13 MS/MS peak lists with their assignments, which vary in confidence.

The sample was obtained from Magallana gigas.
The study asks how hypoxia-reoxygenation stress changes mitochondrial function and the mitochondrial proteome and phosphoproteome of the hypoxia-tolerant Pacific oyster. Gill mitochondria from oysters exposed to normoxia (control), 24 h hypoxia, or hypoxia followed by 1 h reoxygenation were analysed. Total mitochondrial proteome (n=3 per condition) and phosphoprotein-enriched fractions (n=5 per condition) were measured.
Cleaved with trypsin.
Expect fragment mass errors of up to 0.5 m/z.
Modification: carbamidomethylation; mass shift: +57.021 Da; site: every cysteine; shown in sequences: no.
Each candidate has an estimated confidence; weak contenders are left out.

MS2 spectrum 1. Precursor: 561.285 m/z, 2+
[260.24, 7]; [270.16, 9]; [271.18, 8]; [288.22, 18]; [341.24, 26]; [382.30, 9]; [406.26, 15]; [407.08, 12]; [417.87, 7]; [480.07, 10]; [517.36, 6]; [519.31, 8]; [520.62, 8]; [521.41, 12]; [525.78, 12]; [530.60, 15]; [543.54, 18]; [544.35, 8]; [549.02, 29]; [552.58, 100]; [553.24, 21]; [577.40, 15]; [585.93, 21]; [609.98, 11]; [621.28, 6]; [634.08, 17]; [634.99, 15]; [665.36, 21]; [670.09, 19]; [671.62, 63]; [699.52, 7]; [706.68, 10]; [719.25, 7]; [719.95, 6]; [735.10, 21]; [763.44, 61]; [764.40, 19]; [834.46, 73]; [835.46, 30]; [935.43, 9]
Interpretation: WTAPFLGSDK
Est. probability: 99%
Other possibilities: none
Residues the ladder does not order: P4-F5, G7-K10
Fragment annotation: y4 at 406.26 | y5 at 519.31 | y7 at 763.44 | y7++ at 382.30 | y8 at 834.46 | y8++ at 417.87 | y9 at 935.43 | b2 at 288.22 | b2-H2O at 270.16 | b3-H2O at 341.24 | precursor-H2O++ at 552.58 | y7 iso1 at 764.40 | y8 iso1 at 835.46

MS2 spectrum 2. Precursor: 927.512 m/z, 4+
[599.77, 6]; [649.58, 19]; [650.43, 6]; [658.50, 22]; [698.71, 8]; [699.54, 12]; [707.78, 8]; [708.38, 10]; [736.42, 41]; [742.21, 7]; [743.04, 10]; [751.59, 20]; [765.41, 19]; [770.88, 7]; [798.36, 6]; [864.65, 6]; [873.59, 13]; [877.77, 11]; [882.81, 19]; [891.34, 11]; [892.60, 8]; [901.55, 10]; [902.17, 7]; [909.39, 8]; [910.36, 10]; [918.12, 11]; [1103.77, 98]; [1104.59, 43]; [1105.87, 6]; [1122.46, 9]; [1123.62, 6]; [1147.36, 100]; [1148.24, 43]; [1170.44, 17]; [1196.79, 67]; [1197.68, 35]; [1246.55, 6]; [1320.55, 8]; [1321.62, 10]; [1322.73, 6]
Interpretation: KAPPPATEVNGPGVVSPQDINVGINSPVRPLPPPPAK
Est. probability: 90%
Other possibilities: none
Protein match: Tyrosine-protein kinase (CGI_10015065, K1QZ25) | Location: 12-48 | Residues the ladder does not order: K1-V9, P12-G13, P17-G23, I24-K37
Fragment annotation: y14++ at 742.21 | y21++ at 1103.77 | y21+++ at 736.42 | y22++ at 1147.36 | y22+++ at 765.41 | y23++ at 1196.79 | y24++ at 1246.55 | y26+++ at 882.81 | y27+++ at 901.55 | b9 at 891.34 | b14++ at 658.50 | b15++ at 708.38 | b16++ at 751.59 | b9-H2O at 873.59

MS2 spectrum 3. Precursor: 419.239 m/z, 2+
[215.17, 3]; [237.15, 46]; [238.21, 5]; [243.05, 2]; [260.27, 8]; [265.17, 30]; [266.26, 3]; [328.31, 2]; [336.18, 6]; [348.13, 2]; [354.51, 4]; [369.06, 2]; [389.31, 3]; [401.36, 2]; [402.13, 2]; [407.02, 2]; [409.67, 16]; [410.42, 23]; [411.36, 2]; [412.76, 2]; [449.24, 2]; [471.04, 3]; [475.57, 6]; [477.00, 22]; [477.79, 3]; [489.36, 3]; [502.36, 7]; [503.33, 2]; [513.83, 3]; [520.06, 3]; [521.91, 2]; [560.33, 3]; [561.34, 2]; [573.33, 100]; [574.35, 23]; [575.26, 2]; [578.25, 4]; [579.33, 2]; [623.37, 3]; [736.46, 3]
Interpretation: TYALEIK
Est. probability: 99%
Other possibilities: none
Residues the ladder does not order: I6-K7
Fragment annotation: y2 at 260.27 | y3 at 389.31 | y4 at 502.36 | y5 at 573.33 | y6 at 736.46 | b2 at 265.17 | b3 at 336.18 | b4 at 449.24 | b5 at 578.25 | b5-H2O at 560.33 | a2 at 237.15 | precursor-H2O++ at 410.42 | y4 iso1 at 503.33 | y5 iso1 at 574.35 | b5 iso1 at 579.33

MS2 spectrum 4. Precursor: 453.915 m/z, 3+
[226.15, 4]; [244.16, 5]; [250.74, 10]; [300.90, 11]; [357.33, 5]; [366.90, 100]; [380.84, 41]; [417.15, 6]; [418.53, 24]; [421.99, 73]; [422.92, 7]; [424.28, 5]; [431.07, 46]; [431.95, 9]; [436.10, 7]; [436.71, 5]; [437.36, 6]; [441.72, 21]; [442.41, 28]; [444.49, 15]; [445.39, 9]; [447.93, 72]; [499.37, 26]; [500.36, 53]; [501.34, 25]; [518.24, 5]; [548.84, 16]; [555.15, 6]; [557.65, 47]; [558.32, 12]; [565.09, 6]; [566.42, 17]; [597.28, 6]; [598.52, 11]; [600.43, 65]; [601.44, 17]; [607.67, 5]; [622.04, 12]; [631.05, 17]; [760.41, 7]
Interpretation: VERDPYTGPVVK
Est. probability: 99%
Other possibilities: none
Residues the ladder does not order: R3-D4, P9-V11
Fragment annotation: y4 at 442.41 | y5 at 499.37 | y6 at 600.43 | y6++ at 300.90 | y8++ at 431.07 | y10++ at 566.42 | y11++ at 631.05 | b4 at 500.36 | b5 at 597.28 | b6 at 760.41 | b6++ at 380.84 | b11++ at 607.67 | y4-H2O at 424.28 | y11-H2O++ at 622.04 | b10-H2O++ at 548.84 | b11-H2O++ at 598.52 | a3 at 357.33 | b10++ or y10-H2O++ at 557.65 | precursor-H2O+++ at 447.93 | y6 iso1 at 601.44

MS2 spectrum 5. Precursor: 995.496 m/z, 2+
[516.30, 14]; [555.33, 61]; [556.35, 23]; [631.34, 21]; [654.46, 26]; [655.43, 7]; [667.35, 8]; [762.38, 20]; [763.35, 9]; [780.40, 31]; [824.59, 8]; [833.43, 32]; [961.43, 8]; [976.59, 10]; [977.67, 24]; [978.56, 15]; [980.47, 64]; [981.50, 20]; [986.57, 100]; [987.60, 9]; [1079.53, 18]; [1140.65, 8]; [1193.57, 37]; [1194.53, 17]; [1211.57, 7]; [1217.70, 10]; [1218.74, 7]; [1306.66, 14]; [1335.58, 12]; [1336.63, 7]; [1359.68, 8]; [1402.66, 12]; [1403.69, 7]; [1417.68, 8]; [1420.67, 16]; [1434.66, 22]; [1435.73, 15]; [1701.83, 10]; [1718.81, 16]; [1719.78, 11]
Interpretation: QLAEQNLNVFAMDMIPR
Est. probability: 99%
Other possibilities: none
Protein match: NAD(P) transhydrogenase, mitochondrial (CGI_10012611, K1QU53) | Residues the ladder does not order: Q1-Q5, M14-I15, P16-R17
Fragment annotation: y4 at 516.30 | y5 at 631.34 | y6 at 762.38 | y7 at 833.43 | y8 at 980.47 | y9 at 1079.53 | y10 at 1193.57 | y11 at 1306.66 | y12 at 1420.67 | b12 at 1359.68 | b15 at 1718.81 | y12-H2O at 1402.66 | b6-NH3 at 667.35 | b7-NH3 at 780.40 | b10-NH3 at 1140.65 | b11-NH3 at 1211.57 | b15-NH3 at 1701.83 | precursor-H2O++ at 986.57 | y6 iso1 at 763.35 | y8 iso1 at 981.50 | y10 iso1 at 1194.53 | b15 iso1 at 1719.78

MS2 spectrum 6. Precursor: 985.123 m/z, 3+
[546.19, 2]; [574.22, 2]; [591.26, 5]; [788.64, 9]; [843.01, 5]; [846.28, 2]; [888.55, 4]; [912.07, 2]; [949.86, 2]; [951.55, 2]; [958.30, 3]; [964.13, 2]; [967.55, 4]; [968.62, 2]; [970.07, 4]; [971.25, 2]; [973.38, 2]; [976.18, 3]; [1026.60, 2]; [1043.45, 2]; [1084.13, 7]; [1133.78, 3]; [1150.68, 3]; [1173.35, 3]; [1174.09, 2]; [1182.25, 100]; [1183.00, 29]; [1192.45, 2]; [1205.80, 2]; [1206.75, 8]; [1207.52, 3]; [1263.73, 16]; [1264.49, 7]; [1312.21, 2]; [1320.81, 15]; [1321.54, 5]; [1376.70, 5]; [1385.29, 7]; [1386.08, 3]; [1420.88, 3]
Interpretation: LAENYPVDLYYLM(ox)DLSNSMADDKEK
Est. probability: 55%
Other possibilities: LAENYPVDLYYLMDLSNSM(ox)ADDKEK, 35%
Fragment annotation, assuming the first: y15++ at 888.55 | y16++ at 970.07 | y17++ at 1026.60 | y18++ at 1084.13 | y19++ at 1133.78 | y20++ at 1182.25 | y20+++ at 788.64 | y21++ at 1263.73 | y22++ at 1320.81 | y23++ at 1385.29 | y24++ at 1420.88 | b5 at 591.26 | b5-NH3 at 574.22

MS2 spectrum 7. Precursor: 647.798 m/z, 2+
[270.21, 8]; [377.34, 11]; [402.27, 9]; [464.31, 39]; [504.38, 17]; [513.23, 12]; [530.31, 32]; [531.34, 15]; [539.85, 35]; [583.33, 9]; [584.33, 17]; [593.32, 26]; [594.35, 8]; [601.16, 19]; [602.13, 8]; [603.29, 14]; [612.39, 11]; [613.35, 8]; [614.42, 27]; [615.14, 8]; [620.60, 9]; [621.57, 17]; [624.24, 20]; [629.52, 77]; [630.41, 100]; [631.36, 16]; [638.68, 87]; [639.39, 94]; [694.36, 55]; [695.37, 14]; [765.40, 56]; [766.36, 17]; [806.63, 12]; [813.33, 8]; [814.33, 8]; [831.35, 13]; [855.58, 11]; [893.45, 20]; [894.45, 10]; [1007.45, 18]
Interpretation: DTANQATESTTR
Est. probability: 99%
Other possibilities: none
Residues the ladder does not order: D1-T2, T10-R12
Fragment annotation: y3 at 377.34 | y4 at 464.31 | y5 at 593.32 | y6 at 694.36 | y7 at 765.40 | y8 at 893.45 | y9 at 1007.45 | y9++ at 504.38 | y10++ at 539.85 | b4 at 402.27 | b5 at 530.31 | b6 at 601.16 | b8 at 831.35 | b3-H2O at 270.21 | b5-NH3 at 513.23 | b6-H2O at 583.33 | b6-NH3 at 584.33 | b8-H2O at 813.33 | precursor-H2O++ at 638.68 | b5 iso1 at 531.34 | y5 iso1 at 594.35 | b6 iso1 at 602.13 | y6 iso1 at 695.37 | y7 iso1 at 766.36 | y8 iso1 at 894.45

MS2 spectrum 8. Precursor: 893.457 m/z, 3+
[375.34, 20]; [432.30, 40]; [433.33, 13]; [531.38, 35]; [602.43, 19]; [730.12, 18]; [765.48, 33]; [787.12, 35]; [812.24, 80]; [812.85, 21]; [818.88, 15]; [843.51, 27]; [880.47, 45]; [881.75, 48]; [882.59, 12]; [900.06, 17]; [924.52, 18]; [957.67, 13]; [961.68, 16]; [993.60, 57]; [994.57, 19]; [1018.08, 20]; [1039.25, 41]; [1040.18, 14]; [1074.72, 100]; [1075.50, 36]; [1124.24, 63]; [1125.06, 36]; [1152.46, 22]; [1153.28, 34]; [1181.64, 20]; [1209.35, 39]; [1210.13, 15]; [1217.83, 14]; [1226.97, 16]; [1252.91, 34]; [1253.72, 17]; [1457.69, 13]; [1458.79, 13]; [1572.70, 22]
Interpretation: ILPEGEGEVQEYIDIIDYAVGLSR
Est. probability: 99%
Other possibilities: none
Residues the ladder does not order: P3-V9, Q10-E11, Y12-I13
Fragment annotation: y3 at 375.34 | y4 at 432.30 | y5 at 531.38 | y6 at 602.43 | y7 at 765.48 | y8 at 880.47 | y9 at 993.60 | y22++ at 1226.97 | b9 at 924.52 | b11 at 1181.64 | b13 at 1457.69 | b14 at 1572.70 | b14++ at 787.12 | b15++ at 843.51 | b16++ at 900.06 | b17++ at 957.67 | b18++ at 1039.25 | b19++ at 1074.72 | b20++ at 1124.24 | b21++ at 1152.46 | b22++ at 1209.35 | b23++ at 1252.91 | y22-H2O++ at 1217.83 | y4 iso1 at 433.33 | y9 iso1 at 994.57 | b13 iso1 at 1458.79

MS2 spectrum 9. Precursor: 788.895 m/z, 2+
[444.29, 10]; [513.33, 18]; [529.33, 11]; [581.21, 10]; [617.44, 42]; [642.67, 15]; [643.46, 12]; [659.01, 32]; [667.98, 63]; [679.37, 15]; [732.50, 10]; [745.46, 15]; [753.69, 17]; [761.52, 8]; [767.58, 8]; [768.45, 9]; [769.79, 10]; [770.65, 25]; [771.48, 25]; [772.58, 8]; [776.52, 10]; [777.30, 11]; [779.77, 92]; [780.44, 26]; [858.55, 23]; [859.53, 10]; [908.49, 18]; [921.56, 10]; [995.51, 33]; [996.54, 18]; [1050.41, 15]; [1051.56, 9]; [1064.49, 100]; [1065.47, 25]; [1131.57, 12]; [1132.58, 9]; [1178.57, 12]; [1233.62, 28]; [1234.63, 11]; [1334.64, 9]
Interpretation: IETPDLYDQEVVR
Est. probability: 90%
Other possibilities: none
Protein match: Thioredoxin domain-containing protein (A0A8W8P7F8) | Location: 70-82 | Residues the ladder does not order: P4-L6, D8-R13
Fragment annotation: y6 at 745.46 | y7 at 908.49 | y10 at 1233.62 | y10++ at 617.44 | y11 at 1334.64 | y11++ at 667.98 | y12++ at 732.50 | y11-H2O++ at 659.01 | precursor-H2O++ at 779.77 | y10 iso1 at 1234.63

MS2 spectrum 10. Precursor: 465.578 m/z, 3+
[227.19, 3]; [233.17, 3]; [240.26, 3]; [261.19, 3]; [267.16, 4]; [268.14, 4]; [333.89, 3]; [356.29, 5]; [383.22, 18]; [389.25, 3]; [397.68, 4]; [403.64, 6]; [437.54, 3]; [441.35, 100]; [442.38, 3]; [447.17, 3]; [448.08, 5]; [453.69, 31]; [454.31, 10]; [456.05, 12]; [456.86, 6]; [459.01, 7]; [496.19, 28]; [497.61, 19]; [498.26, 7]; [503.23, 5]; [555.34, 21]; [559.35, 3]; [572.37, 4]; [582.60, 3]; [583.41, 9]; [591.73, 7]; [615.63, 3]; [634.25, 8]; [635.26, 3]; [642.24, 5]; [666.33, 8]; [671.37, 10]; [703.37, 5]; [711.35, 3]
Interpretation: EGVDISKYNELK
Est. probability: 99%
Other possibilities: none
Protein match: Calcium uniporter protein (CGI_10005386, K1QGP7) | Location: 288-299 | Residues the ladder does not order: E1-V3, S6-K7, E10-K12
Fragment annotation: y3 at 389.25 | y4 at 503.23 | y5 at 666.33 | y7++ at 441.35 | y8++ at 497.61 | y9++ at 555.34 | b4-H2O at 383.22 | b5-H2O at 496.19 | b6-H2O at 583.41

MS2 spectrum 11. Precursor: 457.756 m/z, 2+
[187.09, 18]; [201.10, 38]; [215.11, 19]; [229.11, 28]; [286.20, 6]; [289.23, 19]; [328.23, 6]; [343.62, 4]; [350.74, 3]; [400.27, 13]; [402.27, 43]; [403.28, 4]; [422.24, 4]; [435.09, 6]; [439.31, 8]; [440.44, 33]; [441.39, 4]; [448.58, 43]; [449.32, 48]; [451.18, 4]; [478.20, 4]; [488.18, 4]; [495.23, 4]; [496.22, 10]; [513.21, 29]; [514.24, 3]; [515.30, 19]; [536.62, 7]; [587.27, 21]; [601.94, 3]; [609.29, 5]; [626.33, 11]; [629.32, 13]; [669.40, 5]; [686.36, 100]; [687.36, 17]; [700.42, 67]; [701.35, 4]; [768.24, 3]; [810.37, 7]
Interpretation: DLGNLLNR
Est. probability: 99%
Other possibilities: none
Residues the ladder does not order: D1-L2, N7-R8
Fragment annotation: y2 at 289.23 | y3 at 402.27 | y4 at 515.30 | y5 at 629.32 | y6 at 686.36 | y6++ at 343.62 | b2 at 229.11 | b3 at 286.20 | b5 at 513.21 | b6 at 626.33 | y6-NH3 at 669.40 | b5-H2O at 495.23 | b5-NH3 at 496.22 | b6-NH3 at 609.29 | a2 at 201.10 | b4 or y7++ at 400.27 | precursor-H2O++ at 448.58 | y3 iso1 at 403.28 | b5 iso1 at 514.24 | y6 iso1 at 687.36

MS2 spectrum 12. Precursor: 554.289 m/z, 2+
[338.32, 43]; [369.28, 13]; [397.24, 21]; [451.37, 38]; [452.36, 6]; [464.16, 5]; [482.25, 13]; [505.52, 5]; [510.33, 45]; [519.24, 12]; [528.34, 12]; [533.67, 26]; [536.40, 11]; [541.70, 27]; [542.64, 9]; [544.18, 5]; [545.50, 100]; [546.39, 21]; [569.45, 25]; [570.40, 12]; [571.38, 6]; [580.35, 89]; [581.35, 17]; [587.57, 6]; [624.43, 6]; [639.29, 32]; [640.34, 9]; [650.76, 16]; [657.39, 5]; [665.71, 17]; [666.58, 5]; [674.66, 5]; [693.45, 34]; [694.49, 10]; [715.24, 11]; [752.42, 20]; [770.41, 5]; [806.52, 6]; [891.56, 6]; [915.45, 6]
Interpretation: EGDLLEIYR
Est. probability: 99%
Other possibilities: none
Residues the ladder does not order: E1-D3, Y8-R9
Fragment annotation: y2 at 338.32 | y3 at 451.37 | y4 at 580.35 | y5 at 693.45 | y6 at 806.52 | b5 at 528.34 | b6 at 657.39 | b7 at 770.41 | b4-H2O at 397.24 | b5-H2O at 510.33 | b6-H2O at 639.29 | b7-H2O at 752.42 | b8-H2O at 915.45 | precursor-H2O++ at 545.50 | y3 iso1 at 452.36 | y4 iso1 at 581.35 | b6-H2O iso1 at 640.34 | y5 iso1 at 694.49

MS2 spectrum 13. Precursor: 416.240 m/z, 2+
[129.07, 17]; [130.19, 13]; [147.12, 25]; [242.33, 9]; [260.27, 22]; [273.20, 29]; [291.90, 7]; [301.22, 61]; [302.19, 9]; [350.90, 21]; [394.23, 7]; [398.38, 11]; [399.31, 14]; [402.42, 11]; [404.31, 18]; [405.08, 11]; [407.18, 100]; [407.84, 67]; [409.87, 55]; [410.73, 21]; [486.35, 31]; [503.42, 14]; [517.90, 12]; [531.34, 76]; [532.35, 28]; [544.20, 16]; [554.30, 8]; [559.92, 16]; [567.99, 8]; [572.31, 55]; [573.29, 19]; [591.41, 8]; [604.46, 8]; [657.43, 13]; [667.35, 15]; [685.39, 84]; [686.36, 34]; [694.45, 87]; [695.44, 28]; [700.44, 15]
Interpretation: HYTGILK
Est. probability: 99%
Other possibilities: none
Residues the ladder does not order: T3-I5
Fragment annotation: y1 at 147.12 | y2 at 260.27 | y5 at 531.34 | y6 at 694.45 | b2 at 301.22 | b5 at 572.31 | b6 at 685.39 | y1-H2O at 129.07 | b5-H2O at 554.30 | b6-H2O at 667.35 | a2 at 273.20 | a6 at 657.43 | precursor-H2O++ at 407.18 | y5 iso1 at 532.35 | b5 iso1 at 573.29 | b6 iso1 at 686.36 | y6 iso1 at 695.44